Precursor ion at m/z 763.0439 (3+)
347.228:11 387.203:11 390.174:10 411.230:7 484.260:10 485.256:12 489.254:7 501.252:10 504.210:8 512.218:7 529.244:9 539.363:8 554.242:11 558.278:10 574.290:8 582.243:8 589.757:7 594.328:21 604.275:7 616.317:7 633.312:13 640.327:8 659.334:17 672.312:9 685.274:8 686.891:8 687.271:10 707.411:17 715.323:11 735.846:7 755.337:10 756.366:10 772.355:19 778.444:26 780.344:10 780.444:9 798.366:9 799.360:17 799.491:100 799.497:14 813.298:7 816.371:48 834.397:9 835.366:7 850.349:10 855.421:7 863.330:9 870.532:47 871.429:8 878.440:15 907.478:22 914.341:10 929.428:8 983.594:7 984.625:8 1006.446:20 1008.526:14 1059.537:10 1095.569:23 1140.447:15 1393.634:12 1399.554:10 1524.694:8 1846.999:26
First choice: C(+71.04)VLNWFGDWSTEALYQVGK (very high, 99%)
Chemical formula: C106H151N25O30S | Calculated monoisotopic mass: 2286.0779 Da | Error: +13.9 ppm | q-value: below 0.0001 | Order not fixed by the main ion series: C1-L3, W5-F6, G7-D8, Y15-K19
Fragment matches: 594.328 is y5; 707.411 is y6; 778.444 is y7; 907.478 is y8; 1008.526 is y9; 1095.569 is y10; 387.203 is b3; 501.252 is b4; 834.397 is b6; 1006.446 is b8; 816.371 is b6-H2O; 504.210 is int. WSTE

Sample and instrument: Biological source: Homo sapiens. Experimental condition: material: cerebral cortex; clinical group: Alzheimer disease; extract: sarkosyl-insoluble fraction. The digest was prepared with trypsin. Instrument of acquisition: timsTOF Pro.